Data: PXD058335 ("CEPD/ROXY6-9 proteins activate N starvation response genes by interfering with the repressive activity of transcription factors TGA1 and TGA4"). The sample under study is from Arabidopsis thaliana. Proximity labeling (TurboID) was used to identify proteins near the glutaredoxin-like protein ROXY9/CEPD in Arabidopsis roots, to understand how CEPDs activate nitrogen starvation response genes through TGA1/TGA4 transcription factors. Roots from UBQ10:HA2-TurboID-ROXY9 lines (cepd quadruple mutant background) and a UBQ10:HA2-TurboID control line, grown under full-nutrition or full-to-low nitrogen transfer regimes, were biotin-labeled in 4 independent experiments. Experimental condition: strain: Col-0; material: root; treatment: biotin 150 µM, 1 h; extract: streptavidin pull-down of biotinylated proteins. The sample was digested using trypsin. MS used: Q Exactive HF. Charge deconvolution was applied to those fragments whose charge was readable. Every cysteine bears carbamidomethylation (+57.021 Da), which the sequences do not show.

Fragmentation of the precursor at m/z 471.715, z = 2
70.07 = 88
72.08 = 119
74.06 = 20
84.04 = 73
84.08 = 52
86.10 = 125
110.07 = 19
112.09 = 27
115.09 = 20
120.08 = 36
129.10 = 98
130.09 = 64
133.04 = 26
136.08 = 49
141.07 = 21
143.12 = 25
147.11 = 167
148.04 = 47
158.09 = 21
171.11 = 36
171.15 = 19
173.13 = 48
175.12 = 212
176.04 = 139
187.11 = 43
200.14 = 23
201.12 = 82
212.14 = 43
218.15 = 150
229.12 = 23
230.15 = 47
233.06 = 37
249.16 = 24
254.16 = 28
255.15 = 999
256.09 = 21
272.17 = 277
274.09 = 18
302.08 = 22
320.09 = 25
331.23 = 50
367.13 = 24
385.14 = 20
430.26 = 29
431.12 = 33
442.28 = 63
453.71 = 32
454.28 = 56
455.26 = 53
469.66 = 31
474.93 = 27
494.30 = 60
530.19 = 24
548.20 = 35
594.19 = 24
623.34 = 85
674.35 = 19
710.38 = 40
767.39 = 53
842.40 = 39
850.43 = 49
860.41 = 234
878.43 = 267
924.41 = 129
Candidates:
- (+27.99)-M(+15.99)GSEYLAK [highly likely]
Chemical formula: C40H63N9O15S
Theoretical neutral mass: 941.4164 Da
Matched intensity: 32%
Bond coverage: 7 of 7
Peak annotations: 147.11 y1 | 218.15 y2 | 331.23 y3 | 494.30 y4 | 623.34 y5 | 710.38 y6 | 767.39 y7 | 176.04 b1 | 233.06 b2 | 320.09 b3 | 129.10 y1-H2O | 130.09 y1-NH3 | 200.14 y2-H2O | 201.12 y2-NH3 | 256.09 b3-CH4SO | 302.08 b3-H2O | 385.14 b4-CH4SO | 431.12 b4-H2O | 548.20 b5-CH4SO | 594.19 b5-H2O | 148.04 a1 | 84.04 imm(E-H2O) | 84.08 imm(K-NH3) | 86.10 imm(L/I) | 136.08 imm(Y)